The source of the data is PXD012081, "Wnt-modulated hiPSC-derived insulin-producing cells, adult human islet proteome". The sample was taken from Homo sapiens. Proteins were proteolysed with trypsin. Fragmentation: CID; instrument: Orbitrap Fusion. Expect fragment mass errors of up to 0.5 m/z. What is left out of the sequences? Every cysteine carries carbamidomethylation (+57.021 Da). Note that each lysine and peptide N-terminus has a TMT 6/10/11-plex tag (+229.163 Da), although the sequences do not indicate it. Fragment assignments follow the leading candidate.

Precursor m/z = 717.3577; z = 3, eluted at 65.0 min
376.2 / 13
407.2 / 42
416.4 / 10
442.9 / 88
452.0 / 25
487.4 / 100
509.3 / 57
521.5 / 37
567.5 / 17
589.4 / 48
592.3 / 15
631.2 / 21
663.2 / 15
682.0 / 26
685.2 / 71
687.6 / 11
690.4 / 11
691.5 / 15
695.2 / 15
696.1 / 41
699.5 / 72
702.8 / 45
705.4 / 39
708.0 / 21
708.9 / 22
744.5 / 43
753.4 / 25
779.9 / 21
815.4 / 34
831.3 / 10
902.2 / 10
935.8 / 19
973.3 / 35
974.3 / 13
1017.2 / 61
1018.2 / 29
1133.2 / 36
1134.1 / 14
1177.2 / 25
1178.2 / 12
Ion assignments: 592.3 y6; 663.2 y7; 1017.2 y10; 509.3 y10 2+; 1177.2 y11; 589.4 y11 2+; 631.2 b4; 902.2 b7; 973.3 b8; 1133.2 b9; 567.5 b9 2+; 744.5 b12 2+; 779.9 b13 2+; 815.4 b14 2+; 935.8 b17-H2O 2+; 831.3 b6 or y17 2+; 974.3 b8 iso1; 1018.2 y10 iso1; 1134.1 b9 iso1; 1178.2 y11 iso1
Possible identities:
- CVAALSAACPQEAASTASR (confidence 0.99)
Modifications: only the fixed ones | Elemental formula: C84[13C]4H149N26[15N]O31S2 | Calculated monoisotopic mass: 2149.0459 Da | Error: +2.5 ppm | Intensity explained: 42% | Bonds covered: 7 of 18 | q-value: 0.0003 | Protein: Cullin-associated NEDD8-dissociated protein 2 (CAND2, O75155) | Location: 807-825 | Observed mass: 2149.051 Da